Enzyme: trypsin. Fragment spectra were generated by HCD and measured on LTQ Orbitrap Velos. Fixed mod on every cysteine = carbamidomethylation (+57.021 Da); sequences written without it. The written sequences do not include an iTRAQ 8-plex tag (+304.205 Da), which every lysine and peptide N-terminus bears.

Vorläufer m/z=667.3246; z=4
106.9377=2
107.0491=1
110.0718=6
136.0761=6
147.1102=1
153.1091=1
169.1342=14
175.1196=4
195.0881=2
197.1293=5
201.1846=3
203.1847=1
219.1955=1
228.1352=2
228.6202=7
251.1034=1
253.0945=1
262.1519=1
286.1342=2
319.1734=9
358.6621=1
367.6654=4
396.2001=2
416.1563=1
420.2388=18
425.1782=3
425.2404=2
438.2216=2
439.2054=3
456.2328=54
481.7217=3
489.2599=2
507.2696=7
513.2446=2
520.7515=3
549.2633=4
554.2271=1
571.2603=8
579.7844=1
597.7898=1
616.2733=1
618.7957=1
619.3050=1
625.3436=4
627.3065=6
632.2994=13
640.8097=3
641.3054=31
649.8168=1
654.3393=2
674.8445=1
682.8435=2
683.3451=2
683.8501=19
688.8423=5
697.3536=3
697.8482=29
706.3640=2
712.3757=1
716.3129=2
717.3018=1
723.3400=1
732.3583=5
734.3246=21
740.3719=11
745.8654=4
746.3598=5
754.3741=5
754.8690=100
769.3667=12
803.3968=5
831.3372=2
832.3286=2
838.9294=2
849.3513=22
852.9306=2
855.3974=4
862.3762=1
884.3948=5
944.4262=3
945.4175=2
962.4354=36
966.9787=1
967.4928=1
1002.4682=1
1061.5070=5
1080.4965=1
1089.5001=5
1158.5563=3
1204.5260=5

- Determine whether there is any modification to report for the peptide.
  No, none.

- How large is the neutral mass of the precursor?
  It is 2665.269 Da, since (m/z − 1.00728) × 4 gives that value.

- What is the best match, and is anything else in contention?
  DSFDDRGPSLNPVLDYDHGSR
Confidence: secure

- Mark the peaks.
  110.07 [imm(H)]; 136.08 [imm(Y)]; 169.13 [internal PV-CO]; 175.12 [y1]; 195.09 [internal HG]; 197.13 [internal PV]; 228.14 [internal LN]; 228.62 [y4++]; 253.09 [internal DH]; 262.15 [y2]; 286.13 [y5++]; 319.17 [y3]; 358.66 [y6-H2O++]; 367.67 [y6++]; 416.16 [internal YDH]; 420.24 [b1]; 425.18 [y7++]; 425.24 [internal PVLD]; 438.22 [y4-H2O]; 439.21 [y4-NH3]; 456.23 [y4]; 481.72 [y8++]; 489.26 [b2-H2O]; 507.27 [b2]; 520.75 [b6++]; 549.26 [b7++]; 571.26 [y5]; 579.78 [y10++]; 597.79 [b8++]; 632.30 [b9-H2O++]; 641.31 [b9++]; 654.34 [b3]; 688.84 [b10-H2O++]; 697.85 [b10++]; 716.31 [y6-H2O]; 717.30 [y6-NH3]; 734.32 [y6]; 745.87 [b11-H2O++]; 746.36 [b11-NH3++]; 754.87 [b11++]; 769.37 [b4]; 803.40 [b12++]; 831.34 [y7-H2O]; 832.33 [y7-NH3]; 849.35 [y7]; 852.93 [b13++]; 884.39 [b5]; 944.43 [y8-H2O]; 945.42 [y8-NH3]; 962.44 [y8]; 966.98 [b15++]; 967.49 [b15++ M+1]; 1061.51 [y9]; 1158.56 [y10]

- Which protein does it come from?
  Matrin-3 (Matr3, P43244, Rattus norvegicus), residues 187 to 207; the same sequence is also encoded elsewhere (other genes: 1).

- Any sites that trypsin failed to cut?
  1 missed: after R6.

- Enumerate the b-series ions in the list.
  b1, b2, b3, b4, b5, b6, b7, b8, b9, b10, b11, b12, b13 and b15.

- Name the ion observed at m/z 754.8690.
  The peak at m/z 754.8690 belongs to b11++, i.e. the first 11 residues (DSFDDRGPSLN), charge 2+.